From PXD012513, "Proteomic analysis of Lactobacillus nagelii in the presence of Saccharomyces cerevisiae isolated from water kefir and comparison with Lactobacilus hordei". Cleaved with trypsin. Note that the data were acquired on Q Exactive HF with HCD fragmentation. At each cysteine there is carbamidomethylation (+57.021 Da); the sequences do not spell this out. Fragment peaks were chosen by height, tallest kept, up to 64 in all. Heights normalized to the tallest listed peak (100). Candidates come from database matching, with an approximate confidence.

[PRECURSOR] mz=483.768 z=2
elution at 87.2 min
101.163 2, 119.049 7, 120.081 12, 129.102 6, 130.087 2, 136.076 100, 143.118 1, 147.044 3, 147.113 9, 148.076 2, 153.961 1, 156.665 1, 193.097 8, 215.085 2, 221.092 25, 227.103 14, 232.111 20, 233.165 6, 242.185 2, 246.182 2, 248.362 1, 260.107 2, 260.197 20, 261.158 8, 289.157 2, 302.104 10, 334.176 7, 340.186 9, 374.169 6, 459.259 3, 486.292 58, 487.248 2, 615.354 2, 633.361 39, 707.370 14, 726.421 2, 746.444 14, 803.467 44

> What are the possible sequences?
YGIFPEIK (firm)

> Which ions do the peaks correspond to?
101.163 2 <?>, 119.049 7 <?>, 120.081 12 <immonium F>, 129.102 6 <y1-H2O>, 130.087 2 <y1-NH3>, 136.076 100 <immonium Y>, 143.118 1 <?>, 147.044 3 <?>, 147.113 9 <y1>, 148.076 2 <?>, 153.961 1 <?>, 156.665 1 <?>, 193.097 8 <a2>, 215.085 2 <?>, 221.092 25 <b2>, 227.103 14 <int(PE)>, 232.111 20 <?>, 233.165 6 <int(IF-CO)>, 242.185 2 <y2-H2O>, 246.182 2 <?>, 248.362 1 <?>, 260.107 2 <?>, 260.197 20 <y2>, 261.158 8 <int(IF)>, 289.157 2 <?>, 302.104 10 <?>, 334.176 7 <b3>, 340.186 9 <int(PEI)>, 374.169 6 <int(FPE)>, 459.259 3 <?>, 486.292 58 <y4>, 487.248 2 <?>, 615.354 2 <y5-H2O>, 633.361 39 <y5>, 707.370 14 <?>, 726.421 2 <?>, 746.444 14 <y6>, 803.467 44 <y7>

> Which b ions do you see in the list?
b2 and b3.